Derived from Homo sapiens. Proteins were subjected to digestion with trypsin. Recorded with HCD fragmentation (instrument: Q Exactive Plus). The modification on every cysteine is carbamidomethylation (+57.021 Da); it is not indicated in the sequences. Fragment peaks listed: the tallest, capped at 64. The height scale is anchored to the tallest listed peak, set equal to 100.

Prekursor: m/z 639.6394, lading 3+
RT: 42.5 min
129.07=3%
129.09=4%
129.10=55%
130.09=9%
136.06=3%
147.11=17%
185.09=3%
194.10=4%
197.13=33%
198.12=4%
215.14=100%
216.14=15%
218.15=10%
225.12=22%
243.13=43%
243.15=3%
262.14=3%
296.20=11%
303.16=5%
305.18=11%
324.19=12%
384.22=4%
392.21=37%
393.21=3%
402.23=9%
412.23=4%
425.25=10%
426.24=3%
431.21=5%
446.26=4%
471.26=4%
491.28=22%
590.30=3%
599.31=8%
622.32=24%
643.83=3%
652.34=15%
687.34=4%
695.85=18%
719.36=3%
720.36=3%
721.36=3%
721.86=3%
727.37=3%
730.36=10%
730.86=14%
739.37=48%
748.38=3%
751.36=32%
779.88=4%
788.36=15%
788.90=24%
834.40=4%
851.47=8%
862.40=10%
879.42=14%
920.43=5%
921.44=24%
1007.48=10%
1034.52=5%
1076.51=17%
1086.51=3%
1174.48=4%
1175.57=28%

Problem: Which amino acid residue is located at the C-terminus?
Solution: K (lysine).

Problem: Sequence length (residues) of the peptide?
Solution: Residue count: 18.

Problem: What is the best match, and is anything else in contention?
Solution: ELVSSKVS(+79.97)GAQEMVSSAK (confident)

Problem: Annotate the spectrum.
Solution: 129.07 is int GA, 129.10 is y(1)-H2O, 130.09 is y(1)-NH3, 147.11 is y(1), 215.14 is a(2), 218.15 is y(2), 225.12 is b(2)-H2O, 243.13 is b(2), 303.16 is int SSK, 305.18 is y(3), 324.19 is b(3)-H2O, 392.21 is y(4), 402.23 is int VSSK, 431.21 is y(8)-H2O++, 491.28 is y(5), 622.32 is y(6), 652.34 is y(13)-H3PO4++, 695.85 is y(14)-H3PO4++, 739.37 is y(15)-H3PO4++, 751.36 is y(7), 788.36 is y(15)++, 788.90 is y(16)-H3PO4++, 862.40 is y(8)-NH3, 879.42 is y(8), 1007.48 is y(10), 1076.51 is y(11)-H3PO4, 1174.48 is y(11), 1175.57 is y(12)-H3PO4

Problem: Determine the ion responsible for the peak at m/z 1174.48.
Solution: Peak at m/z 1174.48, assigned y(11): the last 11 residues (SGAQEMVSSAK), charge 1+.

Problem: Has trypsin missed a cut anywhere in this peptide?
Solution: Missed sites: 1, after K6.

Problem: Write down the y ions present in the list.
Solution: y1, y2, y3, y4, y5, y6, y7, y8, y10, y11 and y15.